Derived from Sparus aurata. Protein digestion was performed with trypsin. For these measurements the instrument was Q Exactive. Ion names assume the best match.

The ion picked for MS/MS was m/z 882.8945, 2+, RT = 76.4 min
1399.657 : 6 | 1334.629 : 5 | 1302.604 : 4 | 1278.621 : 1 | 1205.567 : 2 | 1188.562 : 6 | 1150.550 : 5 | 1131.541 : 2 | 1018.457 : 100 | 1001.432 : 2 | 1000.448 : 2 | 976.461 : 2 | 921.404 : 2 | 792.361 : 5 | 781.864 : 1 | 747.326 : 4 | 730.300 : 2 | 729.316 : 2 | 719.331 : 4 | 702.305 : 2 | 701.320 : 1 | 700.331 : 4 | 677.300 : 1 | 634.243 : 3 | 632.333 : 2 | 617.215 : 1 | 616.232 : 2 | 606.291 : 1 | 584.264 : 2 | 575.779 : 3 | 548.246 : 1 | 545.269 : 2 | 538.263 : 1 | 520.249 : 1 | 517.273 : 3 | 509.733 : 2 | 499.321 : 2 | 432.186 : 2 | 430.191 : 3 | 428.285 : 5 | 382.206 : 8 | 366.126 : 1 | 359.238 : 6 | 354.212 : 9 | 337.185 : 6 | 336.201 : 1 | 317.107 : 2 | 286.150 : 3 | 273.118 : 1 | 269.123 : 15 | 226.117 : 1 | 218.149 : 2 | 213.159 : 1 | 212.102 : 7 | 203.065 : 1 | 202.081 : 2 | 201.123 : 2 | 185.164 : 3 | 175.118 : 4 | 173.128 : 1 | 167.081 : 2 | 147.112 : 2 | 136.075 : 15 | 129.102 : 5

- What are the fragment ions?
  y1 +R = 175.118 | y3 +AL = 359.238 | y6 +GTD = 632.333 | y7 +C(+57.02) = 792.361 | y8 +E = 921.404 | y9 +P = 1018.457 | y9++ = 509.733 | y10 +I = 1131.541 | y11 +G = 1188.562 | y12 +N = 1302.604 | y13 +P = 1399.657 | y13++ = 700.331 | y14++ +Y = 781.864 | b2 +SD = 203.065 | b3 +Y = 366.126 | b6 +PNG = 634.243 | b7 +I = 747.326 | y9-H2O = 1000.448 | y9-NH3 = 1001.432 | b6-H2O = 616.232 | b6-NH3 = 617.215 | b7-H2O = 729.316 | b7-NH3 = 730.300 | a7 = 719.331 | int PN = 212.102 | int PNG = 269.123 | int PNGI = 382.206 | int YPNG = 432.186 | Y immonium = 136.075

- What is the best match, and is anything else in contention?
  SDYPNGIPEC(+57.02)GTDALR
Probability correct: 99%
Other candidates: nothing close

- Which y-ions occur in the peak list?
  y1, y3, y6, y7, y8, y9, y10, y11, y12, y13 and y14.

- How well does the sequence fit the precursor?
  Expected m/z 882.8965; deviation -2.3 ppm.